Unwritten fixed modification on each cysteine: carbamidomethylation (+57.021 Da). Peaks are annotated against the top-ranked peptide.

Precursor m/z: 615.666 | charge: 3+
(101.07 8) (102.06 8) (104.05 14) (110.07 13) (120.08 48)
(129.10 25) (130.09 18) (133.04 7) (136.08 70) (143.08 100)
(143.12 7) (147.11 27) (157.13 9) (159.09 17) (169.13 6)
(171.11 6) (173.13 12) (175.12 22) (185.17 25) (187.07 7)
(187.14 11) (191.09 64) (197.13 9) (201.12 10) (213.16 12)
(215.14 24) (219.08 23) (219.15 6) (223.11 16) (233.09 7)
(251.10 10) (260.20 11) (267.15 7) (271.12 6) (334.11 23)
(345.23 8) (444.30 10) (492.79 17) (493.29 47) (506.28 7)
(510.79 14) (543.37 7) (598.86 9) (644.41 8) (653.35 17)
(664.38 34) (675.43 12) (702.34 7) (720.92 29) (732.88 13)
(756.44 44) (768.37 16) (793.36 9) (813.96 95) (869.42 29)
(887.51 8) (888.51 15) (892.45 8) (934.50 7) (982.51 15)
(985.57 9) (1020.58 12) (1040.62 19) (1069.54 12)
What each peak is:
175.12,y(1)+
345.23,y(3)+
543.37,y(5)+
644.41,y(6)+
1040.62,y(10)+
598.86,y(11)++
664.38,y(12)++
720.92,y(13)++
756.44,y(14)++
813.96,y(15)++
219.08,b(2)+
334.11,b(3)+
191.09,a(2)+
102.06,imm(E)
104.05,imm(M)
Call: SMDAIMRPGELTVVLGR (prob. 0.99)
Modified residues: none
Backbone bonds with an ion: 10 of 16
Residues whose order the peaks leave open: S1-M2, P8-L11, L15-G16

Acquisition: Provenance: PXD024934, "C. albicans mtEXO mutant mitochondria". Origin (species): Candida albicans. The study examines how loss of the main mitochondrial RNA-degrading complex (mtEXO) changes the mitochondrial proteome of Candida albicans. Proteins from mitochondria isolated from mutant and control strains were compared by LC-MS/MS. Sample conditions: material: isolated mitochondria; extract: FASP trypsin digest. Proteolytic enzyme: trypsin. Spectra were recorded on LTQ Orbitrap Elite using HCD fragmentation.